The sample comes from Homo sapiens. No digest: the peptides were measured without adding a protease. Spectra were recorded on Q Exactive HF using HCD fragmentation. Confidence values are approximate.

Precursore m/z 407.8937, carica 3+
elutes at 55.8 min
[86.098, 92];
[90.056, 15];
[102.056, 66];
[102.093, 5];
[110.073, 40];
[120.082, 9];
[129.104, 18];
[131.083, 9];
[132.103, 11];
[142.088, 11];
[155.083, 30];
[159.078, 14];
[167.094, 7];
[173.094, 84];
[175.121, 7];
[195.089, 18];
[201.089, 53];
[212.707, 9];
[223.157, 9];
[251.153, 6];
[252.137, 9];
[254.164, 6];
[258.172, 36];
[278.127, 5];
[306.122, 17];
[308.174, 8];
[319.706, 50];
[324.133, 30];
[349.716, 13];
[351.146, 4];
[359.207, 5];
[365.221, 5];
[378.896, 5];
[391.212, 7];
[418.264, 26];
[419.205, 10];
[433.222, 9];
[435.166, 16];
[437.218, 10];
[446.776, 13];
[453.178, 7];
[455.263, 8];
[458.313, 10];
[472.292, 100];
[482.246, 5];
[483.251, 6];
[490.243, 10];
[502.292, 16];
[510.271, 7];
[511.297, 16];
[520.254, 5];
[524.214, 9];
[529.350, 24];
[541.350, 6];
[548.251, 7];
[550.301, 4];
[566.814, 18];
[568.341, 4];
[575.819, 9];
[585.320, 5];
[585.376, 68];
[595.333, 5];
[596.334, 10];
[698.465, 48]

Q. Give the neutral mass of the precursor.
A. 1220.659 Da, the result of (m/z minus 1.00728) times 3.

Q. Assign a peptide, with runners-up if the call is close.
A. AEEGHIIPRSL, almost certain

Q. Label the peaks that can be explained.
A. y4 = 472.29, imm. L/I = 86.10, a2 = 173.09, y5 = 585.38, imm. E = 102.06, b2 = 201.09, y6 = 698.47, imm. H = 110.07, internal EGH = 324.13, y7²⁺ = 418.26, internal GH = 195.09, y10-H2O²⁺ = 566.81, internal EGH-H2O = 306.12, y9²⁺ = 511.30, y9-H2O²⁺ = 502.29, y8²⁺ = 446.78, y1 = 132.10, internal EGHI = 437.22, b5 = 524.21, y10²⁺ = 575.82, internal HI-CO = 223.16, internal GHI = 308.17, y4-NH3 = 455.26, internal GH-CO = 167.09, internal EEGH = 453.18, internal HI = 251.15, internal PR = 254.16

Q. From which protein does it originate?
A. Tyrosyl-DNA phosphodiesterase 2 (TDP2, O95551), residues 324 to 334.

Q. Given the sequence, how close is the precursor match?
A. Calculated m/z 407.8911 implies an error of +6.5 ppm.